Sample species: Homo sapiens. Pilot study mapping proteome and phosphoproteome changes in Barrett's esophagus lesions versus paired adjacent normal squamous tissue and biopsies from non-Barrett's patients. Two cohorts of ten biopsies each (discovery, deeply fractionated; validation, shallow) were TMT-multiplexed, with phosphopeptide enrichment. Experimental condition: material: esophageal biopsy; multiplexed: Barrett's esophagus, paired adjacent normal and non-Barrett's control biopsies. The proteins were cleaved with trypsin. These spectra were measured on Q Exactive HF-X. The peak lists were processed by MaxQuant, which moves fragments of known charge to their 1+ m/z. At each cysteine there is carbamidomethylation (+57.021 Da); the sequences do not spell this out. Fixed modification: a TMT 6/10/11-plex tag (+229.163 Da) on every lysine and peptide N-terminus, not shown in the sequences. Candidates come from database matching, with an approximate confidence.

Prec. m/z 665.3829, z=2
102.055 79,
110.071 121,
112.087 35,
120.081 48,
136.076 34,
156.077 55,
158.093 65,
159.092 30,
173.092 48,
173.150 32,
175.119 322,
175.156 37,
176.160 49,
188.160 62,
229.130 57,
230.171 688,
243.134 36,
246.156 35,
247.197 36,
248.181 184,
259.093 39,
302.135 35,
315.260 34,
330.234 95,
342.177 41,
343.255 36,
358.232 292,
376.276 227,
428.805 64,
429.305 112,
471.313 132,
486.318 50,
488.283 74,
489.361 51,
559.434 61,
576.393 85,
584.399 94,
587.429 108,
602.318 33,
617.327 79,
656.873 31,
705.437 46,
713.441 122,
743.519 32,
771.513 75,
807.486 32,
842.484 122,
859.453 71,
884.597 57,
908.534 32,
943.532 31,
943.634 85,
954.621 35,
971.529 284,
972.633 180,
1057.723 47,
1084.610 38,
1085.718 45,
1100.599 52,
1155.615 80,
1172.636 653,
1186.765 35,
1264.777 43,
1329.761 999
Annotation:
immonium E: 102.055
immonium R-17: 112.087
y1-17: 158.093
y1: 175.119
y2-17: 229.130
whole tag: 230.171
y2: 246.156
a1: 330.234
b1: 358.232
b2: 471.313
y4: 488.283
b3: 584.399
y5: 617.327
precursor-17^2+: 656.873
b4: 713.441
b5: 842.484
y7: 859.453
a6: 943.532
b6: 971.529
b7: 1084.610
precursor: 1329.761
Proposed peptides:
  QLLEEELAR | 99%
PTMs: only the fixed ones
Precursor error: +0.7 ppm
Intensity explained: 53%
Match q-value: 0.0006
From protein: Plectin (PLEC, Q15149)
Location: 1867-1875
Species: Homo sapiens
Neutral mass: 1328.751 Da